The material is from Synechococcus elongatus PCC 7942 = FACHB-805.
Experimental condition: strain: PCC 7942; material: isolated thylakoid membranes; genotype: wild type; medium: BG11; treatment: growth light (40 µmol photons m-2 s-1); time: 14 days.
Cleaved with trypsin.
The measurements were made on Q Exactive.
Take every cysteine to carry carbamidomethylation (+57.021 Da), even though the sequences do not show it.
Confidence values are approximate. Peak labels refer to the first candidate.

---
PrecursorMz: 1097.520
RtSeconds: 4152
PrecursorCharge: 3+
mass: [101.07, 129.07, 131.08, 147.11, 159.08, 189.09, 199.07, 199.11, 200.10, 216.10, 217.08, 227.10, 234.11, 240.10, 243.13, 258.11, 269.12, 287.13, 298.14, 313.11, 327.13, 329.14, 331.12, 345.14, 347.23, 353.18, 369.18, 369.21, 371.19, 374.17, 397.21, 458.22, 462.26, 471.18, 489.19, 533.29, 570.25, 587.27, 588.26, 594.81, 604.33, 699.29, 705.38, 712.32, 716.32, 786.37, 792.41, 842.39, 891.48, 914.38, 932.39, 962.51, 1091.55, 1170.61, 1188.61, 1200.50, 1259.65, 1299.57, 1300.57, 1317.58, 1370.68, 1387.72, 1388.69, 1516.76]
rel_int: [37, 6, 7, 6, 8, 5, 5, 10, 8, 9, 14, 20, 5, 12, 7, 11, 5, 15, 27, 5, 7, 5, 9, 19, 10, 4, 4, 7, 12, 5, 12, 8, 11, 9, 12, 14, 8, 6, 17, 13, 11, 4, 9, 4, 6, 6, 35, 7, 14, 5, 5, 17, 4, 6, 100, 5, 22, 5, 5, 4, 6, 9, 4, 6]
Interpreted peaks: imm Q 101.07 | a2 131.08 | y1 147.11 | b2 159.08 | int ST 189.09 | int DT-18 199.07 | int PE-28 199.11 | int AQ 200.10 | int QS 216.10 | int DT 217.08 | int PE 227.10 | int EQ-18 240.10 | int LE 243.13 | int EQ 258.11 | b3-18 269.12 | b3 287.13 | int APE 298.14 | int QSD-18 313.11 | int QDT-18 327.13 | int EQA 329.14 | int QSD 331.12 | int QDT 345.14 | y3 347.23 | int EQL-18 353.18 | int APEA 369.18 | int EQL 371.19 | b4 374.17 | int PEAV 397.21 | int SEQL 458.22 | y4 462.26 | b5-18 471.18 | b5 489.19 | y5 533.29 | b6-18 570.25 | b6 588.26 | y12(2+) 594.81 | y6 604.33 | b7-17 699.29 | y7 705.38 | b7 716.32 | y8 792.41 | y9 891.48 | b9-18 914.38 | b9 932.39 | y10 962.51 | y11 1091.55 | y12-18 1170.61 | y12 1188.61 | b12-18 1200.50 | y13 1259.65 | b13-18 1299.57 | b13-17 1300.57 | b13 1317.58 | y14-17 1370.68 | y14 1387.72 | y15 1516.76
First choice: SAQSDVQDTANTVSEQLEQAPEAVSTAADSLK
Confidence in the match: near certain
Mods: none; Share of listed intensity explained: 94%; Bonds covered: 22 of 31; Stretches of unproven order: S1-A2, D8-T9, A10-V13, S14-L17, S30-L31